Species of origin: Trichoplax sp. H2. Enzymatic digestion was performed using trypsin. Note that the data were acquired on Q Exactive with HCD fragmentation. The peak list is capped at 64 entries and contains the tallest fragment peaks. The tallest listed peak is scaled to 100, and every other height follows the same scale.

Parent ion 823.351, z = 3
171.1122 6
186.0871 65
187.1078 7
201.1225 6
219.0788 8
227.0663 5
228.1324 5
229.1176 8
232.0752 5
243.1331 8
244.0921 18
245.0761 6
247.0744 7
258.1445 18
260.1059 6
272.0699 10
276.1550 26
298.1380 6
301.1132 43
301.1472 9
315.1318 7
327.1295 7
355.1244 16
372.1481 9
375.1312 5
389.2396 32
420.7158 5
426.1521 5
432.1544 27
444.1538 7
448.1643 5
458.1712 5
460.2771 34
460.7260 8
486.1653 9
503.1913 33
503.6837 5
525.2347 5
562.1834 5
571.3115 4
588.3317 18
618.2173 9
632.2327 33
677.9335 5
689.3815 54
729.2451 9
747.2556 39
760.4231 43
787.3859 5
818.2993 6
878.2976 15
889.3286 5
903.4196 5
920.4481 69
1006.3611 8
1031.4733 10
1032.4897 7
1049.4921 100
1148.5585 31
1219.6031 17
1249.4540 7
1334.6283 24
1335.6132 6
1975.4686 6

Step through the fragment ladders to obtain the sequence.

Precursor m/z = 823.351, charge = 3+, neutral mass = 2467.031 Da.

Take water plus a proton (19.018) as the start and read the y series from the C-terminus:
y2 276.1550: +257.1372 = a gap, perhaps E + K, or R + T
y3 389.2396: +113.0846 = L/I
y4 460.2771: +71.0375 = A
y5 588.3317: +128.0546 = Q
y6 689.3815: +101.0498 = T
y7 760.4231: +71.0416 = A
y8 920.4481: +160.0250 = C(+57.02)
y9 1049.4921: +129.0440 = E
y10 1148.5585: +99.0664 = V
y11 1219.6031: +71.0446 = A
y12 1334.6283: +115.0252 = D
Delta (MH+ - last y): 1133.41 = a gap, not read here

b ladder from the N-terminus, baseline proton = 1.007:
b2 186.0871: +185.0798 = a gap, perhaps A + N, or G + Q
b3 301.1132: +115.0261 = D
b4 432.1544: +131.0412 = M
b5 503.1913: +71.0369 = A
b6 632.2327: +129.0414 = E
b7 747.2556: +115.0229 = D
b8 878.2976: +131.0420 = M
b9 1006.3611: +128.0635 = Q
b11 1249.4540: +243.0929 = a gap, perhaps D + Q, or E + N, or G + W

The complement of y 1334.6283 lies 128.06 from b 1006.3611: Q

Partial sequence: [185.0798 Da]DMAEDMQQDAVEC[+57.0215]ATQAL[257.1372 Da]. Any L could be I.

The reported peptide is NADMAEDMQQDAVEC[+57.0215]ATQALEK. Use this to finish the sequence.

- NA: calculated 185.080, observed 185.0798
- EK: calculated 257.138, observed 257.1372
Calculated mass 2467.030 Da; observed 2467.031 Da.

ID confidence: 99%
Fragment assignments:
ion	m/z
int(AV)	171.1122
b2	186.0871
int(VE-CO)	201.1225
int(DM-CO)	219.0788
int(ED-H2O)	227.0663
int(VE)	229.1176
int(C[+57.0215]A)	232.0752
int(LE)	243.1331
int(QD)	244.0921
int(ED)	245.0761
int(DM)	247.0744
y2-H2O	258.1445
int(MQ)	260.1059
y2	276.1550
b3	301.1132
int(QDA)	315.1318
int(QQD)	372.1481
int(DMQ)	375.1312
y3	389.2396
b4	432.1544
y4	460.2771
y8 2+	460.7260
b5-NH3	486.1653
b5	503.1913
y5-NH3	571.3115
y5	588.3317
b6	632.2327
y6	689.3815
b7-H2O	729.2451
b7	747.2556
y7	760.4231
b8	878.2976
y8-NH3	903.4196
y8	920.4481
b9	1006.3611
y9-H2O	1031.4733
y9	1049.4921
y10	1148.5585
y11	1219.6031
b11	1249.4540
y12	1334.6283